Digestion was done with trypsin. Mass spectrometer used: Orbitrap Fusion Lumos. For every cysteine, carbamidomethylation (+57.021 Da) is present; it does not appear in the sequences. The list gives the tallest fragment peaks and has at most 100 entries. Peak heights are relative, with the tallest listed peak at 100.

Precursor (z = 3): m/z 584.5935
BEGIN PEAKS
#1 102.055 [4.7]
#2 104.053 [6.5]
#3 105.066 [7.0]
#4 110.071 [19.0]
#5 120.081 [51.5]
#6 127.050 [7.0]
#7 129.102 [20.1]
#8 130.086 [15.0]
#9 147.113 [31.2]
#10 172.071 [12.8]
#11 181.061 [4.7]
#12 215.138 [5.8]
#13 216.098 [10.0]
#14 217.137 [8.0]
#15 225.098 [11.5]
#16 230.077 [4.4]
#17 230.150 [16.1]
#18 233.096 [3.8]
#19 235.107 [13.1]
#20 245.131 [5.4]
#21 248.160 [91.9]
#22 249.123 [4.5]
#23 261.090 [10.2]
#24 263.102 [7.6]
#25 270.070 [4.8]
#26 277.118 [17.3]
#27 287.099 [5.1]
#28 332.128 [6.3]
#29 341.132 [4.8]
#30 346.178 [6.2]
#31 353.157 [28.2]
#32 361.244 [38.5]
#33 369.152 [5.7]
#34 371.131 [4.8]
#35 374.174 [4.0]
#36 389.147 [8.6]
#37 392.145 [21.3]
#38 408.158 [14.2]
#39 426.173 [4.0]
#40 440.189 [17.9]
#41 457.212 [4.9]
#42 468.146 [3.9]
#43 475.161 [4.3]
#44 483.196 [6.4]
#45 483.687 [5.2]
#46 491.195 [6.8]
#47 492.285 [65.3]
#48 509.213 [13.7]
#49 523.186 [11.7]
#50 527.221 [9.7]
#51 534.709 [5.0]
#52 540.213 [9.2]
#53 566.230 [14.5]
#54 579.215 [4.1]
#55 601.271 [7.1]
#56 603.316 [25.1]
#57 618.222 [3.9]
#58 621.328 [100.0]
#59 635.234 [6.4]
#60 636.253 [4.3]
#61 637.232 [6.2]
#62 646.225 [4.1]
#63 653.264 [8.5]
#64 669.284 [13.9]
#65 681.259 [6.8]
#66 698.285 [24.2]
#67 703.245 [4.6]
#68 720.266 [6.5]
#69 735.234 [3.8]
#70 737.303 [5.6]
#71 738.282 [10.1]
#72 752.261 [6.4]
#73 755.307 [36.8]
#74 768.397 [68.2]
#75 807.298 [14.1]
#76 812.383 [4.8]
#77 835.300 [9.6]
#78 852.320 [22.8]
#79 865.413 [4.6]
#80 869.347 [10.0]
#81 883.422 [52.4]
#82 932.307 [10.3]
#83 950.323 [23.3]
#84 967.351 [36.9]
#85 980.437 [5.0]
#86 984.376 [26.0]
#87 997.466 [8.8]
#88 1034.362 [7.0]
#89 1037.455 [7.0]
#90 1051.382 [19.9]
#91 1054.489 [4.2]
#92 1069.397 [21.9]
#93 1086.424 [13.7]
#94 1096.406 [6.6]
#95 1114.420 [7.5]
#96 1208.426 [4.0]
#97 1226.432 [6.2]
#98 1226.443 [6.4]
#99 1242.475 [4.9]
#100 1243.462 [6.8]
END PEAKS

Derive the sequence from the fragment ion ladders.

With m/z 584.5935 and charge 3+, the precursor has a neutral mass of 1750.759 Da.

The y ladder begins at 19.018 (water plus a proton) and is read from the C-terminus:
y1 147.113: +128.095 = K
y2 248.160: +101.047 = T
y3 361.244: +113.084 = L/I
y4 492.285: +131.041 = M
y5 621.328: +129.043 = E
y6 768.397: +147.069 = F
y7 883.422: +115.025 = D
y8 997.466: +114.044 = N
y9 1054.489: +57.023 = G
From the end of the y ladder to the whole peptide (MH+): 697.28 = an open gap

b-ion series, N-terminus onward, starting at 1.007 (a proton):
b2 216.098: +215.091 = a gap that could be N + T, or Q + S
b3 353.157: +137.059 = H
b4 440.189: +87.032 = S
b5 527.221: +87.032 = S
b7 698.285: +171.064 = a gap that could be G + N
b8 755.307: +57.022 = G
b9 869.347: +114.040 = N
b10 984.376: +115.029 = D

Combined: <gap 215.091>HSS<gap 171.064>GNDFEMLTK. These steps give only the mass of each gap. Mass does not tell L from I, so L stands for either.

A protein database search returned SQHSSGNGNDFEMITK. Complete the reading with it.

The gap of 215.091 is SQ, calculated 215.091.
The gap of 171.064 is GN, calculated 171.064.
The peptide's calculated mass is 1750.758 Da.

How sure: very strong
Identified fragments:
147.113	y1
248.160	y2
361.244	y3
492.285	y4
621.328	y5
768.397	y6
883.422	y7
997.466	y8
1054.489	y9
216.098	b2
353.157	b3
440.189	b4
527.221	b5
698.285	b7
755.307	b8
869.347	b9
984.376	b10
566.230	b11^2
129.102	y1-H2O
130.086	y1-NH3
230.150	y2-H2O
603.316	y5-H2O
865.413	y7-H2O
980.437	y8-NH3
1037.455	y9-NH3
509.213	b5-H2O
681.259	b7-NH3
341.132	b7-NH3^2
738.282	b8-NH3
369.152	b8-H2O^2
852.320	b9-NH3
426.173	b9-H2O^2
967.351	b10-NH3
483.687	b10-H2O^2
1114.420	b11-NH3
1242.475	b12-H2O
1243.462	b12-NH3
172.071	int. GN
215.138	int. IT
217.137	int. MI-CO
225.098	int. HS
230.077	int. ND
233.096	int. EM-CO
235.107	int. DF-CO
245.131	int. MI
249.123	int. FE-CO
261.090	int. EM
263.102	int. DF
277.118	int. FE
287.099	int. GND
346.178	int. MIT
374.174	int. EMI
392.145	int. DFE
408.158	int. FEM
523.186	int. DFEM
102.055	E immonium
104.053	M immonium
110.071	H immonium
120.081	F immonium